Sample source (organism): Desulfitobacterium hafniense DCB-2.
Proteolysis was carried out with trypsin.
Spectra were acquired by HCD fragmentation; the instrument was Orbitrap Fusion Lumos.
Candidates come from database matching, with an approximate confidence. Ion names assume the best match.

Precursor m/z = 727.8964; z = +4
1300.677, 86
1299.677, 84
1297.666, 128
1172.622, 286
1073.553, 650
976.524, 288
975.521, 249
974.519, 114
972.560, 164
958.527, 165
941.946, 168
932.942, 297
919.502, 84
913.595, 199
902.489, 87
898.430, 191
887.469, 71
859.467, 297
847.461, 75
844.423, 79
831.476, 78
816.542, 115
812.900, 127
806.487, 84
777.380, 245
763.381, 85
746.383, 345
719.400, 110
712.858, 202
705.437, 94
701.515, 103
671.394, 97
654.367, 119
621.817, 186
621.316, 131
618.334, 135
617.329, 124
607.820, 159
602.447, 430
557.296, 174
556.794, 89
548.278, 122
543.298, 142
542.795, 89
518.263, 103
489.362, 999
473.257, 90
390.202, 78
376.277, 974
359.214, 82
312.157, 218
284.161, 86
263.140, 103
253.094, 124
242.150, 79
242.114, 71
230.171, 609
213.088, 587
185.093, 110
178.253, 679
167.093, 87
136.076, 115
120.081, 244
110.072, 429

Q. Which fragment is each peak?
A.
| m/z | ion |
|---|---|
| 110.072 | imm H |
| 185.093 | int PD-28 |
| 213.088 | int PD |
| 230.171 | cleaved tag |
| 253.094 | int HD |
| 312.157 | int PDV |
| 376.277 | y1 |
| 390.202 | b1 |
| 489.362 | y2 |
| 518.263 | b2 |
| 602.447 | y3 |
| 617.329 | b3 |
| 701.515 | y4 |
| 712.858 | b10^2+ |
| 777.380 | b11^2+ |
| 812.900 | b12^2+ |
| 816.542 | y5 |
| 898.430 | b15^2+ |
| 913.595 | y6 |
| 932.942 | b16-18^2+ |
| 941.946 | b16^2+ |
| 958.527 | b6 |
| 1073.553 | b7 |
| 1172.622 | b8 |

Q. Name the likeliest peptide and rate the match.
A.
  (+229.16)-C(+57.02)QVEIVDVHDEAGGGSLPDVLLK(+229.16), probability 99%

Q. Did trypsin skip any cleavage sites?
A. It has none.